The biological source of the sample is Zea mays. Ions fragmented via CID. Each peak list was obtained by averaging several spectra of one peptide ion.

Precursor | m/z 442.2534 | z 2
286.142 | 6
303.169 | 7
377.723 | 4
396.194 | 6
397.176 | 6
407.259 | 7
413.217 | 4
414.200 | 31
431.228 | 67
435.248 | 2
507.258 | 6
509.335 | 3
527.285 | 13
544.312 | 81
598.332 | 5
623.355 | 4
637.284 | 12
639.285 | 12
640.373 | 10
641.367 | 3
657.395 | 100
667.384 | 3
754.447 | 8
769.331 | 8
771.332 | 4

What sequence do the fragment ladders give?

Precursor at m/z 442.2534 and 2+, hence neutral mass 882.492 Da.

Reading the y ions from the C-terminus, with water plus a proton (19.018) as the start:
y2 303.169: +284.151 = a gap that could be Q + R
y3 431.228: +128.059 = Q
y4 544.312: +113.084 = L/I
y5 657.395: +113.083 = L/I
y6 754.447: +97.052 = P
Last y ion to whole peptide (MH+): 129.05 = E

These steps get as far as EPLLQ[gap 284.151], leaving the gaps open. Each L may be isoleucine.

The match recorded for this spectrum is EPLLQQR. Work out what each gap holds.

Gap 284.151 -> QR (284.160)
The peptide's calculated mass is 882.492 Da.

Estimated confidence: very strong
Marked peaks: 303.17 y2; 431.23 y3; 544.31 y4; 657.40 y5; 754.45 y6; 377.72 y6++; 286.14 y2-NH3; 413.22 y3-H2O; 414.20 y3-NH3; 527.29 y4-NH3; 640.37 y5-NH3; 435.25 b4-H2O; 641.37 y5-NH3 isotope